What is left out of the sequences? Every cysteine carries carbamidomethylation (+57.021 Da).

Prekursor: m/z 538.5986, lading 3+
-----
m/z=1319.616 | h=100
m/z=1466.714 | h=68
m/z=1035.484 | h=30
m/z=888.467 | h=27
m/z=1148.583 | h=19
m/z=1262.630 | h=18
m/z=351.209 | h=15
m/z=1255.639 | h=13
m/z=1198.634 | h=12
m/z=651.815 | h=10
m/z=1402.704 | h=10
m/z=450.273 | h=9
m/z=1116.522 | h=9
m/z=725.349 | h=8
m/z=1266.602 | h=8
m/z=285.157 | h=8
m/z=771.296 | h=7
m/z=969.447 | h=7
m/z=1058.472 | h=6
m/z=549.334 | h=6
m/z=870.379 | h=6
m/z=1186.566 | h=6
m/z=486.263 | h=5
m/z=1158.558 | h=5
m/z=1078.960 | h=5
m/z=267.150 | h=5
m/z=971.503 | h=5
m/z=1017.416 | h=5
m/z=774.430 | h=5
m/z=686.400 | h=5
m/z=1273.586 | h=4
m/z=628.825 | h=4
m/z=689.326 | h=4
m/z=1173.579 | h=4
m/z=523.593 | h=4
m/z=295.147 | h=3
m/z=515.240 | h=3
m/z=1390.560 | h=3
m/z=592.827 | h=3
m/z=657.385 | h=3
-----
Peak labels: 351.209 [y3+ +FGK], 450.273 [y4+ +V], 549.334 [y5+ +V], 686.400 [y6+ +H], 888.467 [y8+ +DS], 1035.484 [y9+ +M(+15.99)], 1148.583 [y10+ +L], 1262.630 [y11+ +N], 1319.616 [y12+ +G], 1466.714 [y13+ +F], 295.147 [b2+ +FF], 971.503 [y9-CH4SO+], 1198.634 [y11-CH4SO+], 651.815 [y12-NH3++], 725.349 [b13-H2O++], 267.150 [a2+], 285.157 [int(GNL)]
Ranking:
* FFGNLM(+15.99)DSHVVFGK | 0.99
Modified residues: oxidation on M6
Chemical formula: C75H108N18O20S
Mass error: +2.0 ppm
Share of listed intensity explained: 73%
Bonds covered: 10 of 13
Residues the ladder does not order: D7-S8, F12-K14

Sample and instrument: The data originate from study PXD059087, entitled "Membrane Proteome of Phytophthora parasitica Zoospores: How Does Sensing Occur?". Sample source (organism): Phytophthora nicotianae. Proteins were cut into peptides with trypsin. Measurements were performed with timsTOF Pro as the instrument.